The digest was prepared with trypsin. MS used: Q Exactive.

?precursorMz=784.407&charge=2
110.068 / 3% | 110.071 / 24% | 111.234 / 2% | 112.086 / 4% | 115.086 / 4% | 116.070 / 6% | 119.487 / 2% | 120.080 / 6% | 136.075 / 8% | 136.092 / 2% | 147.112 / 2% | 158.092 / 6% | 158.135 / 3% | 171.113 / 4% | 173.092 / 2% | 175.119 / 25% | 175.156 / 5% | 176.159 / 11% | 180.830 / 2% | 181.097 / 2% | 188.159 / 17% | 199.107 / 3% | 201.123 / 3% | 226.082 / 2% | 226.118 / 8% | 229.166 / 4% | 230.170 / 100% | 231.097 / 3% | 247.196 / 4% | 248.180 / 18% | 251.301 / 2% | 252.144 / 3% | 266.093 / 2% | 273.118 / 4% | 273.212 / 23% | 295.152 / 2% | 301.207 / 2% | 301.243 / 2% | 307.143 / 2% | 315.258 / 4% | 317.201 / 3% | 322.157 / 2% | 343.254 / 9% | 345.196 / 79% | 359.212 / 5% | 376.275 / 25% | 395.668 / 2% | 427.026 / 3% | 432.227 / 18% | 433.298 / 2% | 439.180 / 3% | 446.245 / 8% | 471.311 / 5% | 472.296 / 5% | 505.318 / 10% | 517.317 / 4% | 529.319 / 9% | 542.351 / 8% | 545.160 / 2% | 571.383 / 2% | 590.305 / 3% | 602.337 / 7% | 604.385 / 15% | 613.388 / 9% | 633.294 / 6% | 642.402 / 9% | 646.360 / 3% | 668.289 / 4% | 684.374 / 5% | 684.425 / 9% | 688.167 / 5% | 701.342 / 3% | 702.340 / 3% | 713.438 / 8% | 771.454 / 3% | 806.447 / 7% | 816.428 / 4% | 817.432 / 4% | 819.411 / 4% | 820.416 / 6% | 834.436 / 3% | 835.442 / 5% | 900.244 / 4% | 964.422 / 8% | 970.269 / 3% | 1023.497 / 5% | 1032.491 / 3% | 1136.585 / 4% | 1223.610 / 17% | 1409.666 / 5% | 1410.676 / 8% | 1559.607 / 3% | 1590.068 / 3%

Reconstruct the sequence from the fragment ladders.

Neutral precursor mass: 1566.799 Da, from m/z 784.407 at charge 2+.

The y-ion series, read from the C-terminus, with a start of 19.018 (water plus a proton):
y1 376.275: +357.257 = K(+229.16)
y2 505.318: +129.043 = E
y3 604.385: +99.067 = V
y5 806.447: +202.062 = maybe A + M, or D + S; order not shown
y7 1023.497: +217.050 = maybe C(+57.02) + G; order not shown
y8 1136.585: +113.088 = L/I
y9 1223.610: +87.025 = S
Difference between MH+ and the last y ion: 344.20 = perhaps D, after taking off the terminal +229.16

For the b series, read from the N-terminus and start from a proton (1.007):
b1 345.196: +344.189 = perhaps D, after taking off the terminal +229.16
b2 432.227: +87.031 = S
b4 602.337: +170.110 = maybe A + V, or G + L/I; order not shown
b? 964.422: +362.085 = residues not identified by this step
From the final b ion to the full peptide (MH+, water subtracted): 585.37 = residues not identified by this step

Given the precursor mass, the b ion at 602.337 and the y ion at 1023.497 break bonds that are 57.02 apart: G
Given the precursor mass, the b ion at 602.337 and the y ion at 806.447 break bonds that are 160.03 apart: C(+57.02)

Together the steps give [344.189]SLGC[+57.0215][202.062]VEK[+229.1629], with each open stretch written as its mass. Any L could be I.

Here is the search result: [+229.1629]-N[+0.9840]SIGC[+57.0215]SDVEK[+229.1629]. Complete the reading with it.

- [+229.1629]-N[+0.9840]: calculated 344.190, observed 344.189
- SD: calculated 202.059, observed 202.062
Peptide mass: 1566.797 Da (calculated).

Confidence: near certain
Annotation:
230.170 tag ion
317.201 a1
345.196 b1
376.275 y1
432.227 b2
505.318 y2
517.317 a3
602.337 b4
604.385 y3
806.447 y5
964.422 b7
1023.497 y7
1136.585 y8
1223.610 y9